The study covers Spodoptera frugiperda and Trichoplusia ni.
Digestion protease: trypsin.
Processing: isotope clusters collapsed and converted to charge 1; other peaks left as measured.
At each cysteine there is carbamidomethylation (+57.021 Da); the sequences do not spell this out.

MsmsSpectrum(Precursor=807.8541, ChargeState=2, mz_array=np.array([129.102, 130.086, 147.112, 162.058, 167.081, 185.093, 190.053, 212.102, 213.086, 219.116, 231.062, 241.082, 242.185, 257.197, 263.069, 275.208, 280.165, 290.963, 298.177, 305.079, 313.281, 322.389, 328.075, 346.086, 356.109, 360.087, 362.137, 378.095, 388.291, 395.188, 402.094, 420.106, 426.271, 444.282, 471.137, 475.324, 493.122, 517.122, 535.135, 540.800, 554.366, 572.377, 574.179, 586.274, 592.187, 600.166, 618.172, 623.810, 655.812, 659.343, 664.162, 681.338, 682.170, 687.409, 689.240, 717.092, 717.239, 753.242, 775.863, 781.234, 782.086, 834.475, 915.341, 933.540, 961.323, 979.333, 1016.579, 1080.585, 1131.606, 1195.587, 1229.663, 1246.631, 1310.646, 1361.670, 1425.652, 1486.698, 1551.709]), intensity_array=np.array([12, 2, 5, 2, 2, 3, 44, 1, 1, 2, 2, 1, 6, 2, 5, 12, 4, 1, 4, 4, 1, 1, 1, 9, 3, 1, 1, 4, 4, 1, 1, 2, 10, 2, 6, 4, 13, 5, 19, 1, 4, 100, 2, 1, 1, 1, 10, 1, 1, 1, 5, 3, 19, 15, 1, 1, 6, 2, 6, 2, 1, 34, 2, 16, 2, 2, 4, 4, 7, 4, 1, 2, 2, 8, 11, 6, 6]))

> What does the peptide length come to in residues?
13 residues.

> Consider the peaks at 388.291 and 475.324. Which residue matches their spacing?
The observed gap, 87.033, agrees with the residue mass of serine (S), 87.032.

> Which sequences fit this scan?
- [Acetyl]-M[Oxidation]DDDM[Oxidation]VFDPSLKK (0.99)

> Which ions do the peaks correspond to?
147.112 y1; 275.208 y2; 388.291 y3; 475.324 y4; 572.377 y5; 687.409 y6; 834.475 y7; 933.540 y8; 1080.585 y9; 540.800 y9^2+; 1195.587 y10; 1310.646 y11; 655.812 y11^2+; 1425.652 y12; 190.053 b1; 305.079 b2; 420.106 b3; 535.135 b4; 682.170 b5; 781.234 b6; 129.102 y1-18; 130.086 y1-17; 257.197 y2-18; 554.366 y5-18; 1016.579 y9-64; 1131.606 y10-64; 1246.631 y11-64; 241.082 b2-64; 356.109 b3-64; 402.094 b3-18; 471.137 b4-64; 517.122 b4-18; 618.172 b5-64; 664.162 b5-18; 717.239 b6-64; 979.333 b8-64; 162.058 a1; 753.242 a6; 167.081 PS-18 internal; 185.093 PS internal; 213.086 DP internal; 231.062 DD internal; 242.185 LK internal; 263.069 DM[Oxidation] internal; 280.165 PSL-18 internal; 298.177 PSL internal; 346.086 DDD internal; 362.137 DM[Oxidation]V internal; 378.095 DDM[Oxidation] internal; 426.271 PSLK internal; 493.122 DDDM[Oxidation] internal

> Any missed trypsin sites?
1 left uncut: after K12.